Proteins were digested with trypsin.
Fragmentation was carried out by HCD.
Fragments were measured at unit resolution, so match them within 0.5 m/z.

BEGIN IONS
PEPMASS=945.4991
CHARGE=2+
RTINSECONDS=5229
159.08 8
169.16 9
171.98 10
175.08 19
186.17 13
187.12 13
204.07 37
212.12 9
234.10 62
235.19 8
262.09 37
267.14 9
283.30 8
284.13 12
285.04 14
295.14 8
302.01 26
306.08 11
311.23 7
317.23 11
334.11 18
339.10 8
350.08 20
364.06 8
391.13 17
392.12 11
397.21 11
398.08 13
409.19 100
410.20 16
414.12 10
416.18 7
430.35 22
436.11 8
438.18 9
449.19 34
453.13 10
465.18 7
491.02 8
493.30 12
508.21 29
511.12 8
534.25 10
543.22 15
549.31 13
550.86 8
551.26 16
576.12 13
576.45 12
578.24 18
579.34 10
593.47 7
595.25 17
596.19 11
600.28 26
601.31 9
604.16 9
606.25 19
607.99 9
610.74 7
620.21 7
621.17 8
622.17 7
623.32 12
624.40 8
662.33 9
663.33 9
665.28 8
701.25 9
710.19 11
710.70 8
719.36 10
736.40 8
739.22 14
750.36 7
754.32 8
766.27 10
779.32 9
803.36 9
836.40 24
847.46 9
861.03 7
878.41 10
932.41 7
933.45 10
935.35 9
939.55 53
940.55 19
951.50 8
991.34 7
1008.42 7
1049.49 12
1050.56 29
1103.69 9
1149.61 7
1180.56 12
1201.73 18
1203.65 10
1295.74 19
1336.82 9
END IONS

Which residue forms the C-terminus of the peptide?
It is lysine (K).

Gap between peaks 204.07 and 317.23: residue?
The two peaks differ by 113.16; this matches leucine or isoleucine (L/I), residue mass 113.08.

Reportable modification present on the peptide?
No, none.

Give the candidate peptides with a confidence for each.
NFFWDIQGPANGILIGK (0.99)

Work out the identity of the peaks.
409.19: b3; 234.10: a2; 939.55: y10; 262.09: b2; 204.07: y2; 1050.56: y11-NH3; 600.28: y6; 430.35: y4; 940.55: y10 isotope; 1295.74: y13; 578.24: b4-NH3; 595.25: b4; 391.13: b3-H2O; 410.20: b3 isotope; 186.17: y2-H2O; 1180.56: y12; 317.23: y3; 710.19: b5; 534.25: y11^2; 933.45: b7-H2O; 601.31: y6 isotope; 159.08: Imm-W; 951.50: b7; 1008.42: b8; 991.34: b8-NH3

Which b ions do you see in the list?
b2, b3, b4, b5, b7 and b8.

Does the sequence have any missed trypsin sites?
Missed sites: 0.

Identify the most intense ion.
The peak at m/z 409.19 is b3: the first 3 residues (NFF), charge 1+.

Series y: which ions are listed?
y2, y3, y4, y6, y10, y11, y12 and y13.